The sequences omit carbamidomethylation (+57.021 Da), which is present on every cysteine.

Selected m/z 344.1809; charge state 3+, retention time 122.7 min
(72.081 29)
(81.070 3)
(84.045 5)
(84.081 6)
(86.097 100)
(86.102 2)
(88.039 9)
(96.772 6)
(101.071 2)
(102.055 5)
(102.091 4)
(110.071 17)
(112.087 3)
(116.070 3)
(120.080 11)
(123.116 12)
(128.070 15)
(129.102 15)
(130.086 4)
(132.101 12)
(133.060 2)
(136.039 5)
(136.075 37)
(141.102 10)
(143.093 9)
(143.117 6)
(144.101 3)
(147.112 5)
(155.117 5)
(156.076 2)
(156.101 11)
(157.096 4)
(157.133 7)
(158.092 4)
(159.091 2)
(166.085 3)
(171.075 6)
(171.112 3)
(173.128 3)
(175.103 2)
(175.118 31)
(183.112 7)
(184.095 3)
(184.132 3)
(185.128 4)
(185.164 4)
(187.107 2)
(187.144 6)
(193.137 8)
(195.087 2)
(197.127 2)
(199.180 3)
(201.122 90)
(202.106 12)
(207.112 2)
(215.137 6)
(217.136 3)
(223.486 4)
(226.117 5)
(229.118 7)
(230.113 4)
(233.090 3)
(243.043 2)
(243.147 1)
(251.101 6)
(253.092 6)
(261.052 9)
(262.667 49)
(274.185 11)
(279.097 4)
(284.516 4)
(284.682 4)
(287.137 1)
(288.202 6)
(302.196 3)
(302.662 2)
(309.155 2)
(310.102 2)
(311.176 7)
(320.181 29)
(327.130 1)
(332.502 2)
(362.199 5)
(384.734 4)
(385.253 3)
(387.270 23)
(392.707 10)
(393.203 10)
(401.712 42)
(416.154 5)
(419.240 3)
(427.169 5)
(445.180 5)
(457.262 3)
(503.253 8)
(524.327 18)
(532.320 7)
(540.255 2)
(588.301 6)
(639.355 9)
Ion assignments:
175.118: y1+
274.185: y2+
387.270: y3+
524.327: y4+
262.667: y4++
639.355: y5+
320.181: y5++
401.712: y6++
229.118: b2+
158.092: y1-NH3+
311.176: y5-H2O++
392.707: y6-H2O++
393.203: y6-NH3++
88.039: a1+
201.122: a2+
251.101: internal-YD-CO
253.092: internal-DH
279.097: internal-YD
416.154: internal-YDH
72.081: V immonium
86.097: L/I immonium
110.071: H immonium
112.087: R-NH3 immonium
136.075: Y immonium
Call: DIYDHLVR (99%)
Modifications: none; Chemical formula: C46H71N13O14; Theoretical neutral mass: 1029.5243 Da; Cleavages seen: 6 of 7; Order not shown by the fragments: D1-I2

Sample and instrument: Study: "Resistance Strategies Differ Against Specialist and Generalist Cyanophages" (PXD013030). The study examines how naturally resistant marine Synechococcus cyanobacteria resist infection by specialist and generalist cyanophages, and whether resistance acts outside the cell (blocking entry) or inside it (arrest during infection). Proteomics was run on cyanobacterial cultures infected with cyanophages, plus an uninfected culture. Recorded for this sample: organism: Synechococcus; treatment: cyanophage infection. Digested with trypsin. Acquisition: HCD on Q Exactive.